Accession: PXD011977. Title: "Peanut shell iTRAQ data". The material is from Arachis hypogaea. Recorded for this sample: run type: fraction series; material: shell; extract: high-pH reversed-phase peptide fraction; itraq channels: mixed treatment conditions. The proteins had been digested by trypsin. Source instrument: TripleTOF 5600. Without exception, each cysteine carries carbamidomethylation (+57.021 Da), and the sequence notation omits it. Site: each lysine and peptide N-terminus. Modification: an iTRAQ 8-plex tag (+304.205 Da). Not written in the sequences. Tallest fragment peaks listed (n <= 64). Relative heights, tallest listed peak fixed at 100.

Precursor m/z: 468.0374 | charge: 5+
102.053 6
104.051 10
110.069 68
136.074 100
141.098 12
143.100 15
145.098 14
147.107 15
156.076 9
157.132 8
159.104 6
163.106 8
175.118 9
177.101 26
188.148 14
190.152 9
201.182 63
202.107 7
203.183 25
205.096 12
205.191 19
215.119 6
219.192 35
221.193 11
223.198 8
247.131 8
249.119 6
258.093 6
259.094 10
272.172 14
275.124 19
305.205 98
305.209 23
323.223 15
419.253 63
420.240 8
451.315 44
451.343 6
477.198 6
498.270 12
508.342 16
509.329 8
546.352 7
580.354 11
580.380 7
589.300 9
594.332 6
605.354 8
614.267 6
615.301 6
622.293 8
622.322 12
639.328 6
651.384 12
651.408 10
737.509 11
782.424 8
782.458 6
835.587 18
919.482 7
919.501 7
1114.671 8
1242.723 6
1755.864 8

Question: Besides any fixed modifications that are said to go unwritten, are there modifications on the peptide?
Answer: No.

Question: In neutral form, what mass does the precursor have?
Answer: That works out to 2335.151 Da: (m/z − 1.00728) × 5.

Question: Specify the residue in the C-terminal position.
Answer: It is lysine (K).

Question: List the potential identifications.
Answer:
1. NYGFEEVHHHMAEK (0.99)

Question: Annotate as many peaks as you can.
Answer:
102.053 imm E
104.051 imm M
110.069 imm H
136.074 imm Y
305.209 whole tag
419.253 b1
451.315 y1
477.198 HHMA internal
580.354 y2
622.322 b3-NH3
639.328 b3
651.408 y3
782.424 y4
919.501 y5